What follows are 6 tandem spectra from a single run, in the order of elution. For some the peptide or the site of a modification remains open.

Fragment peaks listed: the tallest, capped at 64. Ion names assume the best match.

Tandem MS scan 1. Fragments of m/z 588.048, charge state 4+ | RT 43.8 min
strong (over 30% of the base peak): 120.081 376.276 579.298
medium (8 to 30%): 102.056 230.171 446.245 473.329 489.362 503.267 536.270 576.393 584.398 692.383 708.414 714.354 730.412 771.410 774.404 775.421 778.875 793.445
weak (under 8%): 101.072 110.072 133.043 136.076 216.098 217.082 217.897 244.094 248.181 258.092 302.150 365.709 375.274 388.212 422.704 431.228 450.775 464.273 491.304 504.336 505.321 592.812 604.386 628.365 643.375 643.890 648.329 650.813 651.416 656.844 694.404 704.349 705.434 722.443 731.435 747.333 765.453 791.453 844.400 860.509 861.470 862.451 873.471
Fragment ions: none
First choice: no reliable match
Observed mass: 2348.163 Da

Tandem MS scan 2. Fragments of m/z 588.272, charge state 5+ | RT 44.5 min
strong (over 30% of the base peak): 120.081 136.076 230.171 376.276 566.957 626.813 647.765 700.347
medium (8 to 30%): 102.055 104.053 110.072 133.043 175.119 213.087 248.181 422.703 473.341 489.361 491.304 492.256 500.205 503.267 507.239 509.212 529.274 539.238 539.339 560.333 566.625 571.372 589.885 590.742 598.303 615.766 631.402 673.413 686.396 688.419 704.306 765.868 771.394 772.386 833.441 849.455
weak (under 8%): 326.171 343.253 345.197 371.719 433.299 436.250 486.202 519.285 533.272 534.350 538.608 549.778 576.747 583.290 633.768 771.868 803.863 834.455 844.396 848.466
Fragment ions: y1 376.276; y3 534.350; y4 631.402; y5 688.419; y8^2 549.778; y9^2 598.303; y10^2 626.813; y11^2 700.347; y12^2 765.868; b1 345.197; b7^2 509.212; b8^2 590.742; b9^2 647.765; b10^2 704.306; b7-H2O^2 500.205; imm(E) 102.055; imm(M) 104.053; imm(H) 110.072; imm(F) 120.081; imm(C(cam)) 133.043; imm(Y) 136.076; intact tag 230.171
First choice: (tmt)-DM(ox)HGDSEYNIMFGPDIC(cam)GPGTK(tmt) plus a sodium ion in place of a proton (+21.982 Da), site not determined - 85%
Observed mass: 2936.324 Da

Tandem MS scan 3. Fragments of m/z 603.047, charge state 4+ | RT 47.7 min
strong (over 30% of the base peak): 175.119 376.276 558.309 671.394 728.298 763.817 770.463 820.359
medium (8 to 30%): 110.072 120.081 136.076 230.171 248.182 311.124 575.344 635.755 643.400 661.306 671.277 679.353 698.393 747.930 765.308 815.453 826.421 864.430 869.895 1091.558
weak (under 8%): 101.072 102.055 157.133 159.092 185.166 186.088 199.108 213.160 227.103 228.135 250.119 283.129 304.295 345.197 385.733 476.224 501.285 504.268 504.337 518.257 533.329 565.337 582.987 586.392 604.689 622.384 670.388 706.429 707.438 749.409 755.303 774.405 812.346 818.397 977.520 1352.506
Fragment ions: none
First choice: no peptide assigned
Observed mass: 2408.159 Da

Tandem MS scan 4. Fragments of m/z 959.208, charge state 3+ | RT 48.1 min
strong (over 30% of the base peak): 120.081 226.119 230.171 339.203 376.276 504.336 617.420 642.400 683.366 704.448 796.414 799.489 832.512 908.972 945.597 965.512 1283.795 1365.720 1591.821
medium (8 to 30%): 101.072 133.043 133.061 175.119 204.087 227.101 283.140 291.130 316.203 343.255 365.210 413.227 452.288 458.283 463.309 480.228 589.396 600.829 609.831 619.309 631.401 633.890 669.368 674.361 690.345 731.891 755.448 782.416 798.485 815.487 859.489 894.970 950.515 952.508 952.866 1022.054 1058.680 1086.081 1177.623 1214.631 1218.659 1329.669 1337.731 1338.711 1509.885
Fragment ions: y1 376.276; y2 504.336; y3 617.420; y4 704.448; y5 832.512; y6 945.597; y7 1058.680; y9 1283.795; y9^2 642.400; y11 1509.885; y11^2 755.448; b1 343.255; b2 458.283; b4^2 365.210; b9 1218.659; b9^2 609.831; b10 1365.720; b10^2 683.366; b11^2 731.891; b12 1591.821; b12^2 796.414; b14^2 908.972; b15^2 965.512; b16^2 1022.054; b17^2 1086.081; y5-NH3 815.487; y9-NH3^2 633.890; b9-H2O^2 600.829; b10-H2O^2 674.361; b19-NH3^2 1177.623; a10 1337.731; p-H2O^3 952.866; internal PQ 226.119; internal PE 227.101; internal PQL 339.203; internal PQLL 452.288; imm(Q) 101.072; imm(F) 120.081; intact tag 230.171
First choice: (tmt)-LDRDISTSTFPEPQLLQSIQK(tmt) via the M+1 peak - 99%
Calculated mass: 2873.5904 Da; Backbone bonds with an ion: 14 of 20; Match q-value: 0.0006; Observed mass: 2874.602 Da (M+1 peak)

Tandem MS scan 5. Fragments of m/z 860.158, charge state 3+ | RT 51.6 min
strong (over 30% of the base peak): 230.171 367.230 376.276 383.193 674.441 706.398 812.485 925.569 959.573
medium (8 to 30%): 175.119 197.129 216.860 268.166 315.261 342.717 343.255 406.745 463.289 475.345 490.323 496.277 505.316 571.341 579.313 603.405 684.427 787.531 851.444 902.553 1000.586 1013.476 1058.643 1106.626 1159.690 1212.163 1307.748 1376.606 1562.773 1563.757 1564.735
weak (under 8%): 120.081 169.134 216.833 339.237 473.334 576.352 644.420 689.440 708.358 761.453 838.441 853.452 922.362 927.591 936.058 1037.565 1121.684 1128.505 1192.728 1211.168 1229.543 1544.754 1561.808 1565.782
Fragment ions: y1 376.276; y2 505.316; y3 576.352; y4 689.440; y15^2 936.058; y16^2 1000.586; y18^2 1106.626; b1 367.230; b3 579.313; b4 708.358; b13^2 853.452; b17^2 1037.565; a1 339.237; intact tag 230.171
First choice: (tmt)-HPDEPVLLEEPVVLALAEK(tmt) + a sodium ion in place of a proton (+21.982 Da) (site open) - 40%
Observed mass: 2577.452 Da

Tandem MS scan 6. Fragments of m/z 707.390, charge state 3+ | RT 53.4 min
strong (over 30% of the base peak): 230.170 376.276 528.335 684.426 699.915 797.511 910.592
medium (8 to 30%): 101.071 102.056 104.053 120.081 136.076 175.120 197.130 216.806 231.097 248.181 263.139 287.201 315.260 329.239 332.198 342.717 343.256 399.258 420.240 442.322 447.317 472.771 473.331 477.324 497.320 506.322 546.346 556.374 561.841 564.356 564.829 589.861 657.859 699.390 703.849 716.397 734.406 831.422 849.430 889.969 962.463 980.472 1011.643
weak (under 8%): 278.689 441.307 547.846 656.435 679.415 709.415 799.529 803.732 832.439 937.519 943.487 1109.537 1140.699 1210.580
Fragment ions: y1 376.276; y2 477.324; y3 546.346; y5 734.406; y6 849.430; y7 980.472; y8 1109.537; y9 1210.580; b1 329.239; b2 442.322; b3 556.374; b4 684.426; b5 797.511; b6 910.592; b7 1011.643; b8 1140.699; y3-H2O 528.335; y5-H2O 716.397; y6-H2O 831.422; y7-H2O 962.463; a4 656.435; internal TE 231.097; imm(Q) 101.071; imm(E) 102.056; imm(M) 104.053; intact tag 230.170
First choice: (tmt)-VINQILTEMDGMS(-h2o)TK(tmt) - 75%
Observed mass: 2119.148 Da

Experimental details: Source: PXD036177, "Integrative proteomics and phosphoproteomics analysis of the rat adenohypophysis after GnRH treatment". Organism: Rattus norvegicus. Sample details: material: adenohypophysis; multiplexed conditions: negative control and GnRH (gonadorelin) treated. The digesting enzyme was trypsin. Fragment spectra were generated by HCD and measured on Q Exactive HF.